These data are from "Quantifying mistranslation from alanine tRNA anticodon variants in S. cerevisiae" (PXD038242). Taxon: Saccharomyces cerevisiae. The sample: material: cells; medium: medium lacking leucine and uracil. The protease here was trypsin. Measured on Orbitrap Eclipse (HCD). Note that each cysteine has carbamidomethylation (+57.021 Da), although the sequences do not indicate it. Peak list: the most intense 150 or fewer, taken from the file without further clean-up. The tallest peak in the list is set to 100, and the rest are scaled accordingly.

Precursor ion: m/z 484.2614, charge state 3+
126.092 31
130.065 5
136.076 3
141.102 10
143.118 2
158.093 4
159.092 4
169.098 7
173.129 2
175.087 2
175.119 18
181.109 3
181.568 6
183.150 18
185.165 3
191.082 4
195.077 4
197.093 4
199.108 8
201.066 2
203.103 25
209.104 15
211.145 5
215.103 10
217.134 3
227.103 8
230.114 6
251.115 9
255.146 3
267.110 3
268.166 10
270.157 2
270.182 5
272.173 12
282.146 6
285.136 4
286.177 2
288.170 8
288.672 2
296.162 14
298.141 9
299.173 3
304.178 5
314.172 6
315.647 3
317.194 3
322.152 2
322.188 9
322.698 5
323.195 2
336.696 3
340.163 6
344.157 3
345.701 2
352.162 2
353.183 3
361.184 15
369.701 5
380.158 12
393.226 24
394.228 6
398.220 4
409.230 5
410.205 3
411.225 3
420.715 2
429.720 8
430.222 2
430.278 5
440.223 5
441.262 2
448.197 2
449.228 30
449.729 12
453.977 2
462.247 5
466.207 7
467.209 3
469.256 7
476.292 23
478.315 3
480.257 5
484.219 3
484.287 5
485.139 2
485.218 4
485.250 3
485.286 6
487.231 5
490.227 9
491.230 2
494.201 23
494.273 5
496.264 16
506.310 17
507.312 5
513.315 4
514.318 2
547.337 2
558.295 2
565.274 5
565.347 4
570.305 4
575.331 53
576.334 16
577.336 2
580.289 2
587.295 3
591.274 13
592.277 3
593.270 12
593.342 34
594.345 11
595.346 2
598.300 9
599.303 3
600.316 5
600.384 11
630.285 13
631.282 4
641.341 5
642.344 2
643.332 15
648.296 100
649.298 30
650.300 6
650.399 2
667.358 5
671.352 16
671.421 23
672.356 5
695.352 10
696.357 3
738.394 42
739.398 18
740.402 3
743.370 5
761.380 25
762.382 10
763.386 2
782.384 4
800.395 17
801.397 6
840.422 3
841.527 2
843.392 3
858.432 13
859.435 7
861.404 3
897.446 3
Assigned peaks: 158.09 is y1-NH3, 175.12 is y1, 181.11 is a2, 209.10 is b2, 268.17 is internal-PIG, 288.17 is b6-H2O++, 288.67 is b6-H2O++ M+1, 304.18 is b3-H2O, 315.65 is y6-H2O++, 322.19 is b3, 323.20 is b3 M+1, 336.70 is b7-H2O++, 344.16 is y3-NH3, 345.70 is b7++, 361.18 is y3, 393.23 is b4, 394.23 is b4 M+1, 420.72 is y8-H2O++, 429.72 is y8++, 430.22 is y8++ M+1, 478.32 is a5, 490.23 is y4, 491.23 is y4 M+1, 506.31 is b5, 507.31 is b5 M+1, 565.35 is a6, 575.33 is b6-H2O, 576.33 is b6-H2O M+1, 577.34 is b6-H2O M+2, 591.27 is y5, 592.28 is y5 M+1, 593.34 is b6, 594.35 is b6 M+1, 595.35 is b6 M+2, 630.29 is y6-H2O, 648.30 is y6, 649.30 is y6 M+1, 650.30 is y6 M+2, 743.37 is y7-H2O, 761.38 is y7, 762.38 is y7 M+1, 763.39 is y7 M+2, 840.42 is y8-H2O, 858.43 is y8, 859.44 is y8 M+1
Rank 1: HALALSPIGTEGER
Match confidence: 0.99
Close rivals: none
PTMs: none
Calculated mass: 1449.7576 Da
Backbone bonds with an ion: 11 of 13
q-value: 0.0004
Protein match: Putative glucokinase-2 (EMI2, Q04409)
Protein positions: 465-478
Measured neutral mass: 1449.762 Da
Residues the ladder does not order: H1-A2, G12-E13